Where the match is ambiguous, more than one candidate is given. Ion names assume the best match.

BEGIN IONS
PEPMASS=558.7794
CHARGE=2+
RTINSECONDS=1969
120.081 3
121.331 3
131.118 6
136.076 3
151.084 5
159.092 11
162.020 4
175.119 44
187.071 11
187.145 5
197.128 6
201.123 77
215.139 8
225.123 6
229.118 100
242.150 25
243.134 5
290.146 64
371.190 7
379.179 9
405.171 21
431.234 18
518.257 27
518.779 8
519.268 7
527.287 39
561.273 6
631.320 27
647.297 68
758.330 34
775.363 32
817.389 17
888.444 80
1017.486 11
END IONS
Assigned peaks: 175.119 is y1+ | 290.146 is y2+ | 405.171 is y3+ | 518.257 is y4+ | 647.297 is y5+ | 775.363 is y6+ | 888.444 is y7+ | 1017.486 is y8+ | 229.118 is b2+ | 758.330 is y6-NH3+ | 379.179 is y6-H2O++ | 201.123 is a2+ | 215.139 is int EL-CO | 225.123 is int EL-H2O | 242.150 is int LQ | 243.134 is int EL | 371.190 is int ELQ
Call: VELQELN(+0.98)DR, probability 99%
Mods: deamidation on N7 | Monoisotopic mass: 1115.5459 Da | Explained intensity: 77% | Bonds covered: 8 of 8 | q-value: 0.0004 | Measured neutral mass: 1115.544 Da | Residues the ladder does not order: none

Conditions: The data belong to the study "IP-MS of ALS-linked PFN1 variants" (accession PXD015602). The sample was sourced from Homo sapiens. Proteolytic enzyme: trypsin. Data were collected with HCD fragmentation on Q Exactive.